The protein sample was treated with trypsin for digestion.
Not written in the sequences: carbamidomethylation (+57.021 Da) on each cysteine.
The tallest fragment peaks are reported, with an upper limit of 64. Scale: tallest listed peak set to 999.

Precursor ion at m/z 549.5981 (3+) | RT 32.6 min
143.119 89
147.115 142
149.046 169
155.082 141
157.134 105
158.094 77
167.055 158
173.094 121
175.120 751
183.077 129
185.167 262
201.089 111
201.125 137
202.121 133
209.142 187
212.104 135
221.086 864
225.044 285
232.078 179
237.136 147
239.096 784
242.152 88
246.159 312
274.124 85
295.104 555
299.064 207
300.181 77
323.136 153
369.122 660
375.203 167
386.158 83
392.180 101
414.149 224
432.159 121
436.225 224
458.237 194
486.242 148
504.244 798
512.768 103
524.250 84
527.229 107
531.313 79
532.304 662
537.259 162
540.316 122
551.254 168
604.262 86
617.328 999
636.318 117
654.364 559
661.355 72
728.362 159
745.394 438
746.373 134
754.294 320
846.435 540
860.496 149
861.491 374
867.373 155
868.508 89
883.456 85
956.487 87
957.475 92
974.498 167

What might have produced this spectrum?
EAACLQQTQIEEAR
Match confidence: 0.99
Other contenders: none

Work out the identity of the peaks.
158.094 = y1-NH3+, 173.094 = a2+, 175.120 = y1+, 183.077 = b2-H2O+, 201.089 = b2+, 246.159 = y2+, 375.203 = y3+, 414.149 = b4-H2O+, 432.159 = b4+, 486.242 = y4-H2O+, 504.244 = y4+, 527.229 = b5-H2O+, 617.328 = y5+, 728.362 = y6-NH3+, 745.394 = y6+, 846.435 = y7+, 956.487 = y8-H2O+, 957.475 = y8-NH3+, 974.498 = y8+

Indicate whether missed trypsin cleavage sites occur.
Missed cleavages: none.

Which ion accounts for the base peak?
The m/z 617.328 peak is y5+, meaning the last 5 residues (IEEAR), charge 1+.